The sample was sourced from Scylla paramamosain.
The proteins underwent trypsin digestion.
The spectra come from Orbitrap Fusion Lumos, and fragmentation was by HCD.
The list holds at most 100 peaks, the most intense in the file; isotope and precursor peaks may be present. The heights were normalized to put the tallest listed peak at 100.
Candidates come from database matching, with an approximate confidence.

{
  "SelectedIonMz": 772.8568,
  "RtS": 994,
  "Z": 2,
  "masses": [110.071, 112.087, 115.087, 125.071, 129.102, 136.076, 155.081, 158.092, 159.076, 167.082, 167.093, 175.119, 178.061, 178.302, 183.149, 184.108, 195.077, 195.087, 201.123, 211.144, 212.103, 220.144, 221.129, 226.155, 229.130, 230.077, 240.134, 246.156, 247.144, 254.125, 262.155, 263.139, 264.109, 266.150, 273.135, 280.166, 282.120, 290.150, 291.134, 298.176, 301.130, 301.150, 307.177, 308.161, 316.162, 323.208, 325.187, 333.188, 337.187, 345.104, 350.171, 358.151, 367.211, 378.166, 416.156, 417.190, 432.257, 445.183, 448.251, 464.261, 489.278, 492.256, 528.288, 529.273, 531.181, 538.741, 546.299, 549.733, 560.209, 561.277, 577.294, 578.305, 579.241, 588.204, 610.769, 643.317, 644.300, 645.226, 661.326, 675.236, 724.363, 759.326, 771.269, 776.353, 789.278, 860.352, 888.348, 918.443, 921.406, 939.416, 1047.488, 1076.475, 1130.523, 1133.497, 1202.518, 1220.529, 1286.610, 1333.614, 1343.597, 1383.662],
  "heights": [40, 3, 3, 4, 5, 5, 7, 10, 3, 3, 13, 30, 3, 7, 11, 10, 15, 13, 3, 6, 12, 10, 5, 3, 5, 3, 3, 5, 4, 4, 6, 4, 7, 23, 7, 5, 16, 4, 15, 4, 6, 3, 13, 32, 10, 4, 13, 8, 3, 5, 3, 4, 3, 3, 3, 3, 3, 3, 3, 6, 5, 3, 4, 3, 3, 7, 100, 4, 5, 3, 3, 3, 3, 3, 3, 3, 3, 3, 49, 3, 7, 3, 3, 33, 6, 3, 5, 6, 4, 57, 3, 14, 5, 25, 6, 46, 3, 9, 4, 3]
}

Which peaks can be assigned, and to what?
175.119: y1, 246.156: y2, 333.188: y3, 432.257: y4, 489.278: y5, 546.299: y6, 661.326: y7, 776.353: y8, 939.416: y9, 1076.475: y10, 538.741: y10++, 1133.497: y11, 1220.529: y12, 610.769: y12++, 1333.614: y13, 212.103: b2, 325.187: b3, 158.092: y1-NH3, 229.130: y2-NH3, 316.162: y3-NH3, 528.288: y6-H2O, 529.273: y6-NH3, 643.317: y7-H2O, 644.300: y7-NH3, 759.326: y8-NH3, 921.406: y9-H2O, 1202.518: y12-H2O, 195.077: b2-NH3, 307.177: b3-H2O, 308.161: b3-NH3, 184.108: a2, 159.076: int. SA, 167.093: int. GH-CO, 183.149: int. PL-CO, 195.087: int. GH, 201.123: int. LS, 211.144: int. PL, 230.077: int. DGG, 264.109: int. SGH-H2O, 273.135: int. HY-CO, 280.166: int. PLS-H2O, 282.120: int. SGH, 298.176: int. PLS, 301.130: int. HY, 301.150: int. GGVS, 345.104: int. DDGG, 358.151: int. GHY, 416.156: int. HYD, 445.183: int. SGHY, 492.256: int. PLSGH, 531.181: int. HYDD, 110.071: Imm-H, 112.087: Imm-R-NH3, 136.076: Imm-Y

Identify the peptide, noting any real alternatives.
NPLSGHYDDGGVSAR, very strong